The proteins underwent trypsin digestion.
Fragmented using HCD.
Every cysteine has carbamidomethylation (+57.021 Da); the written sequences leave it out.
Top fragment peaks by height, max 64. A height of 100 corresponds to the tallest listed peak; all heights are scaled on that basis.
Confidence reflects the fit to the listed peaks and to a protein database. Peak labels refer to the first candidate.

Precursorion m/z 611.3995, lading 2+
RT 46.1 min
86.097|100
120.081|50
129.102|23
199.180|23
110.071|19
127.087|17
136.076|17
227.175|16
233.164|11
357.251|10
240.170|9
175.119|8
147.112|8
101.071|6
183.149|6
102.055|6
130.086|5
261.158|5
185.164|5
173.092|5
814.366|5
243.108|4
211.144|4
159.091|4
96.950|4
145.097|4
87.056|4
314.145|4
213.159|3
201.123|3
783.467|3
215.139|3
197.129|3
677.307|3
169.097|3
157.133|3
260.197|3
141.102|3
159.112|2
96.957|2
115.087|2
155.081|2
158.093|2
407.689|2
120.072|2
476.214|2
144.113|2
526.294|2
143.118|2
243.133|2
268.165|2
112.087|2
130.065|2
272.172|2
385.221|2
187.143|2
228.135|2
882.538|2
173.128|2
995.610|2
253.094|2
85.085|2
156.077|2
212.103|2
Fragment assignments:
y1 +K	147.11
y2 +L	260.20
y3 +P	357.25
y7	783.47
y8 +V	882.54
y9 +I	995.61
b2 +II	227.18
y1-H2O	129.10
y1-NH3	130.09
a2	199.18
internal ANQ	314.15
imm. L/I	86.10
imm. N	87.06
imm. Q	101.07
Proposed peptide: IIIVANQLPLK (0.50); or IIIVANQLPIK (0.50)
The I/L forms fit the peaks equally well.